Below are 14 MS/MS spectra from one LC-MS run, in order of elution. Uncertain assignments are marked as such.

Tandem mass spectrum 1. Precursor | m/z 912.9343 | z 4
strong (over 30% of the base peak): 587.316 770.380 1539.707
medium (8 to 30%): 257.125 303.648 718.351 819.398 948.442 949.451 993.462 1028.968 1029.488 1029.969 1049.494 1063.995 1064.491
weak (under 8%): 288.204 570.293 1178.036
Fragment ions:
- y(5), 587.316
- y(7), 819.398
- b(19)-NH3^2+, 1064.491
- y(19)-H2O^2+, 1029.488
- y(19)-NH3^2+, 1029.969
- y(9), 1049.494
- y(8) isotope, 949.451
- y(8), 948.442
- b(2), 257.125
- b(6), 718.351
- b(17)-NH3^2+, 993.462
- b(18)-NH3^2+, 1028.968
- b(19)-H2O^2+, 1063.995
- b(21)-NH3^2+, 1178.036
- y(5)-NH3, 570.293
Top candidate: QQPVQHQQEVFHSENSVAAVQNNTETMPSQQK [possible]

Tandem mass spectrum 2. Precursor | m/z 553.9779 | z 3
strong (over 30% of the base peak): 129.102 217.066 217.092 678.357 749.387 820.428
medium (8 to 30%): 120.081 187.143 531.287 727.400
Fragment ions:
- y(7), 820.428
- y(5), 678.357
- y(6), 749.387
- imm. F, 120.081
- b(7), 727.400
- y(4), 531.287
Top candidate: LAQKANTIAAFNEIR [probable]
Calculated monoisotopic mass: 1658.9104 Da
Explained intensity: 55%
Bond coverage: 5 of 14
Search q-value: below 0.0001
Protein's organism: Streptococcus mutans
Order not shown by the fragments: L1-T7, N12-R15

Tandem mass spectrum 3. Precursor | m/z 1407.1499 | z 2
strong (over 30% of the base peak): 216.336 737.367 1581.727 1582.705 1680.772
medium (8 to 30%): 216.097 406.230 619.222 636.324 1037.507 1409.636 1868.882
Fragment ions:
- y(15), 1581.727
- y(7), 737.367
- y(16), 1680.772
- y(10), 1037.507
- y(4), 406.230
- b(2), 216.097
- y(13), 1409.636
- y(6), 636.324
Top candidate: SQISNDSNTSVVTANEESNVTTEATSK [probable]
Calculated monoisotopic mass: 2812.2846 Da
Explained intensity: 60%
Bond coverage: 8 of 26
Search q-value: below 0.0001
Order not shown by the fragments: S1-Q2, I3-V11, T13-A14, N15-E17, S18-V20, T22-E23, A24-K27

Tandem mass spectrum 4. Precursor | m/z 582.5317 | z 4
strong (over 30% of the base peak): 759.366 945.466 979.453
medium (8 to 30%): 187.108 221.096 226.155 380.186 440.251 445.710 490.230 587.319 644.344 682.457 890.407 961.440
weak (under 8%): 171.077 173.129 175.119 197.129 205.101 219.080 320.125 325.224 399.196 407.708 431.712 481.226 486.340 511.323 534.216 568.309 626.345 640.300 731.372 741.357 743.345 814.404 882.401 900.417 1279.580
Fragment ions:
- y(10)^2+, 640.300
- y(10), 1279.580
- b(6)-H2O, 568.309
Top candidate: NTLTVGVMTMTDSDKERWDK [possible]
Probable second peptide in the scan: SVPKVDFGDMA [z=2] - b(2) 187.108, y(2) 221.096, b(5) 511.323, y(8) 882.401, b(9) 945.466, y(9) 979.453

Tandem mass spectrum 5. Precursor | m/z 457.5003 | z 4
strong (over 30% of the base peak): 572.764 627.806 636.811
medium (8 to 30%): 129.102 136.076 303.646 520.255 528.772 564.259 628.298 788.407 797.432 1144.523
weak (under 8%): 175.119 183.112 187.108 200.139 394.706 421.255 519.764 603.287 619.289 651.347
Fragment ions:
- y(6), 788.407
- y(1), 175.119
- y(6)^2+, 394.706
- a(2), 200.139
- y(3), 421.255
- y(5), 651.347
Top candidate: NLDKIVQEVHTEVFR [probable]
Calculated monoisotopic mass: 1825.9686 Da
Explained intensity: 10%
Bond coverage: 4 of 14
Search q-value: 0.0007
Protein's organism: Streptococcus mutans
Order not shown by the fragments: N1-V9, T11-E12, V13-F14

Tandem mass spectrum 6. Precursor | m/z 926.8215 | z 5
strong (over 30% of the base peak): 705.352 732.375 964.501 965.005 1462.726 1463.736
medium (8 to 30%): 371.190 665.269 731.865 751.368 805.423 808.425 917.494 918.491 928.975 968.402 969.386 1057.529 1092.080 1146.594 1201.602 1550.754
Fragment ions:
- b(18)^2+ isotope, 965.005
- b(19)^3+, 705.352
- b(18)^2+, 964.501
- y(16)^2+, 968.402
- b(9)-NH3, 918.491
- y(5), 665.269
- b(17)^2+, 928.975
- b(9)-H2O, 917.494
- b(19)^2+, 1057.529
- b(14)^2+, 751.368
Top candidate: GIHKNDKAANDHLSILEAWSYDDTPYLHDDGDNMINM[Oxidation]DNR [possible] or GIHKNDKAANDHLSILEAWSYDDTPYLHDDGDNM[Oxidation]INMDNR [unlikely] or GIHKNDKAANDHLSILEAWSYNDTPYLHDDGDNMINM[Oxidation]DNR via the M+1 peak [unlikely]

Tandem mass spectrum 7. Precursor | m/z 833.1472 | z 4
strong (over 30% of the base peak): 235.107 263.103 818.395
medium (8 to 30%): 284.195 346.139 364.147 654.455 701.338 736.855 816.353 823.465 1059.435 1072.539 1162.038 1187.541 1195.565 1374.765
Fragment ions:
- a(2), 235.107
- y(14)^2+, 818.395
- b(2), 263.103
- b(3)-H2O, 346.139
- b(3), 364.147
- y(7), 816.353
- y(13)^2+, 736.855
- y(9), 1059.435
- y(12)^2+, 701.338
- y(21)^2+, 1162.038
- y(10), 1187.541
Top candidate: DFTIESWKSDTDGLVYATIKENHQSDAMK [probable]
Calculated monoisotopic mass: 3328.5558 Da
Explained intensity: 84%
Bond coverage: 9 of 28
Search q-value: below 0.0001
Protein's organism: Streptococcus mutans
Order not shown by the fragments: D1-F2, I4-K8, S9-V15, T18-I19, E21-N22, H23-K29

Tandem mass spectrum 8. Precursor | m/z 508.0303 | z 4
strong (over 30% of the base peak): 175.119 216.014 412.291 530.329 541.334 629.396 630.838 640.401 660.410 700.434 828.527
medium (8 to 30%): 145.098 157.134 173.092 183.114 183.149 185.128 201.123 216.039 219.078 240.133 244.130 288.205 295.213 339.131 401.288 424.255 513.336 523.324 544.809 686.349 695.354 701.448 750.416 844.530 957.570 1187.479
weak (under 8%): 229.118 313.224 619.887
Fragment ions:
- y(6), 700.434
- b(5), 541.334
- y(7), 828.527
- y(4), 530.329
- y(5), 629.396
- y(11)^2+, 630.838
- b(6), 640.401
- y(1), 175.119
- b(4), 412.291
- y(8), 957.570
- y(3), 401.288
- b(2)-NH3, 183.114
- y(12)^2+, 695.354
- y(12)-H2O^2+, 686.349
- y(9)^2+, 544.809
- y(2), 288.205
- int(AL-CO), 157.134
- a(5), 513.336
- b(3)-H2O, 295.213
- b(5)-H2O, 523.324
- int(AL), 185.128
- int(VE-CO), 201.123
- b(3), 313.224
- int(VE), 229.118
Top candidate: KALVEVEGDMEKAVELLR [confident]
Calculated monoisotopic mass: 2028.0925 Da
Explained intensity: 71%
Bond coverage: 14 of 17
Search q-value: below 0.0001
Protein's organism: Streptococcus mutans
Order not shown by the fragments: K1-L3, G8-D9

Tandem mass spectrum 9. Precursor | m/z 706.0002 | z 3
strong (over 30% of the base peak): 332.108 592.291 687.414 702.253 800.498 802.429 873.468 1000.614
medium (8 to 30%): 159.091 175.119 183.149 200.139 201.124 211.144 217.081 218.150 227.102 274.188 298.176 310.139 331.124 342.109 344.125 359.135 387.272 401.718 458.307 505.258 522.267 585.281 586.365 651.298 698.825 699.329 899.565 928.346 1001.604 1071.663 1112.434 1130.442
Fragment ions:
- y(8), 802.429
- b(6), 702.253
- y(6), 592.291
- y(9), 873.468
- imm. W, 159.091
- int(DPM), 344.125
- y(2)-H2O, 200.139
- y(2), 218.150
- b(10)-H2O, 1112.434
- y(8)^2+, 401.718
- b(10), 1130.442
- y(2)-NH3, 201.124
- int(PLS), 298.176
- b(8), 928.346
- b(3), 359.135
- y(5), 505.258
Top candidate: WGDPMDPETTLAPLSSAEAK [probable]
Calculated monoisotopic mass: 2114.9830 Da
Explained intensity: 44%
Bond coverage: 9 of 19
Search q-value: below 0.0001
Protein's organism: Streptococcus mutans
Order not shown by the fragments: W1-D3, P4-D6, P7-E8, P13-L14, S16-E18, A19-K20

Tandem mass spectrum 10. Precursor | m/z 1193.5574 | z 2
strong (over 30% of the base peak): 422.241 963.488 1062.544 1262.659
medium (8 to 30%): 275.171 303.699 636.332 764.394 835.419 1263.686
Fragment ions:
- y(11), 963.488
- y(14), 1262.659
- y(12), 1062.544
- y(4), 422.241
- y(9), 835.419
- y(3), 275.171
- y(6), 636.332
- y(8), 764.394
Top candidate: EVGTNDEDTYSIVGAAGADVFAGK [probable]
Calculated monoisotopic mass: 2385.0972 Da
Explained intensity: 89%
Bond coverage: 8 of 23
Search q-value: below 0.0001
Protein's organism: Streptococcus mutans
Order not shown by the fragments: E1-Y10, S11-I12, G14-A15, G17-A18, D19-V20, A22-K24

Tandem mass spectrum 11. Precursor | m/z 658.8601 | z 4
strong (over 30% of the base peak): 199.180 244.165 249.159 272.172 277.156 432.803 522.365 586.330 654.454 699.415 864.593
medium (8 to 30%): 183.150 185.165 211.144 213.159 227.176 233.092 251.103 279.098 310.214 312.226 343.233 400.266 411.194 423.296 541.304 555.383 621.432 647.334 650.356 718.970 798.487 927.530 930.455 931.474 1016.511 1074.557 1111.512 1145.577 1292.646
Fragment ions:
- a(2), 199.180
- y(6), 699.415
- y(5), 586.330
- y(2), 272.172
- y(7), 798.487
- y(10), 1145.577
- b(2), 227.176
- y(8), 927.530
- y(9), 1074.557
- y(11), 1292.646
- y(3), 400.266
Top candidate: LLPNKTVFENIAFAM[Oxidation]EVIGEKPR [probable]
Calculated monoisotopic mass: 2631.4094 Da
Explained intensity: 32%
Bond coverage: 10 of 22
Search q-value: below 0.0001
Protein's organism: Streptococcus mutans
Order not shown by the fragments: P3-A12, G19-E20, P22-R23
Probable second peptide in the scan: YLYSNPTASNPLVLVVPK [z=3] - y(2) 244.165, b(2) 277.156, y(3) 343.233, y(5) 555.383, y(6) 654.454, y(8) 864.593, b(10) 1111.512

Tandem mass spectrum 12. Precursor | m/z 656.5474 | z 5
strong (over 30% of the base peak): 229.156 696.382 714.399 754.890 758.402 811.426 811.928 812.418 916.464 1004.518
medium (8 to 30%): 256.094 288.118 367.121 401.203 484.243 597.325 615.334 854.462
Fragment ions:
- y(15)^2+ isotope, 811.928
- y(9), 916.464
- y(19)^2+, 1004.518
- y(14)^2+, 754.890
- y(15)^2+, 811.426
- b(7)-H2O, 696.382
- y(7), 758.402
- b(7), 714.399
- int(LTGE), 401.203
- b(5)-H2O, 484.243
- b(6), 615.334
- b(9)-H2O, 854.462
- b(6)-H2O, 597.325
- int(TGE), 288.118
Top candidate: TLTGELVASSLAQGDTILIENHVGTPVKDDGK [possible]

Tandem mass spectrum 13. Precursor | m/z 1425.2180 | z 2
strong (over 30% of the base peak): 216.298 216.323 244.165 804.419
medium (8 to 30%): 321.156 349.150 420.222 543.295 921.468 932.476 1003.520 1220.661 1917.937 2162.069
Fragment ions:
- y(2), 244.165
- b(8), 804.419
- b(9), 932.476
- b(4), 349.150
- y(8), 921.468
- b(10), 1003.520
- y(17), 1917.937
- a(4), 321.156
- y(11), 1220.661
- b(6)-H2O, 543.295
Top candidate: GAGYVLKDQATNTYFSLVSDNTFLPK [probable]
Calculated monoisotopic mass: 2848.4283 Da
Explained intensity: 66%
Bond coverage: 7 of 25
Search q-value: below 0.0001
Protein's organism: Streptococcus mutans
Order not shown by the fragments: G1-Y4, V5-D8, T11-F15, S16-V18, S19-L24, P25-K26

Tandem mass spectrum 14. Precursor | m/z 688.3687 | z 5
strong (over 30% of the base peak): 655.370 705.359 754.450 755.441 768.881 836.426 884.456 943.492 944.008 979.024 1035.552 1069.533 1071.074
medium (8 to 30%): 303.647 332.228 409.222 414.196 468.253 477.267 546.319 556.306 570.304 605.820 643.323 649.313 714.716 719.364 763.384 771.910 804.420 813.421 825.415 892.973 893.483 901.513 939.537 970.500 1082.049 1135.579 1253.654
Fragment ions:
- y(7), 705.359
- y(18)^2+, 979.024
- b(9), 884.456
- b(12), 1069.533
- y(19)^2+, 1035.552
- y(17)^2+, 943.492
- y(15)^2+, 836.426
- y(20)^2+, 1071.074
- y(8), 804.420
- b(6), 643.323
- b(8), 813.421
- y(16)^2+, 892.973
- y(21)^2+, 1135.579
- y(18)-NH3^2+, 970.500
- y(14)-NH3^2+, 763.384
- y(14)^2+, 771.910
- y(5), 477.267
Top candidate: SFTGHLLGAAGGVEAIATIEAIRNHFVPMTAGTK [probable]
Calculated monoisotopic mass: 3436.7925 Da
Explained intensity: 53%
Bond coverage: 15 of 33
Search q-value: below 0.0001
Protein's organism: Streptococcus mutans
Order not shown by the fragments: S1-L6, L7-G8, A10-G12, A21-F26, P28-M29, T30-K34

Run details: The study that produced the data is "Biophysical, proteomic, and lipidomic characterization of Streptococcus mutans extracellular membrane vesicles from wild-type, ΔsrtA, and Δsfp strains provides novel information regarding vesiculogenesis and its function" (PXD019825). The sample was obtained from Streptococcus mutans serotype C. The sample: material: cytoplasmic membrane; medium: Terleckyj defined medium; genotype: sfp deletion. Digestion was done with trypsin. Acquisition was done on Q Exactive HF.